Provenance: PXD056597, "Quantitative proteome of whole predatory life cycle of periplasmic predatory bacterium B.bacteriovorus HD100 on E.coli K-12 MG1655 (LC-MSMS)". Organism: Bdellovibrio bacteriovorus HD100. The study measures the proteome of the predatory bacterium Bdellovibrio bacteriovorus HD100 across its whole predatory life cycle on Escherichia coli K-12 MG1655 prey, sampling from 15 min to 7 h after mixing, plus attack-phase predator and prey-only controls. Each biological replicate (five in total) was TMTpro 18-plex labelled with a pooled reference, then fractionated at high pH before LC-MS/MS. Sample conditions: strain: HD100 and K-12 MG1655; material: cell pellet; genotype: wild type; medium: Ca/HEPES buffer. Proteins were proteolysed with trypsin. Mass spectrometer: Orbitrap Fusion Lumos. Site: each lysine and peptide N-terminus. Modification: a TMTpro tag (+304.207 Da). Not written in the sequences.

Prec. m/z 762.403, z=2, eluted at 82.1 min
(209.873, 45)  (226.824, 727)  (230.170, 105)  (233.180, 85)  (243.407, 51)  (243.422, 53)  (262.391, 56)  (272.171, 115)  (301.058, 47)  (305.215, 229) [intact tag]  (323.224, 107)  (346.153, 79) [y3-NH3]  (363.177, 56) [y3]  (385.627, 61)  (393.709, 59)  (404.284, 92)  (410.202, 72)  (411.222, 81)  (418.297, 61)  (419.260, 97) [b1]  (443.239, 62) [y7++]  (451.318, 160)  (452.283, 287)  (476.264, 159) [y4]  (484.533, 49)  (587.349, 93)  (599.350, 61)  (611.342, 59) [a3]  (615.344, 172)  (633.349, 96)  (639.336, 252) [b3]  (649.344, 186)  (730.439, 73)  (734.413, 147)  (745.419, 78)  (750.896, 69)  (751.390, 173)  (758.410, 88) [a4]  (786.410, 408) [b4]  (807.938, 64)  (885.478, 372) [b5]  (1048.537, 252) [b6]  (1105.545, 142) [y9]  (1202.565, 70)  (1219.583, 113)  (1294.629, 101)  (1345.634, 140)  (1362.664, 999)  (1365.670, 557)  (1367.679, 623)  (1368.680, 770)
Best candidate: NGYFVYLMGR
Probability correct: 99%
Other possibilities: none found
Modified residues: only the fixed ones
Molecular formula: C65[13C]7H107N15[15N]2O17S
Share of listed intensity explained: 25%
Protein: Oxidoreductase (fabG, Q6MLN8)
Protein's organism: Bdellovibrio bacteriovorus
Precursor neutral mass: 1522.791 Da
Residues the ladder does not order: G2-Y3, M8-R10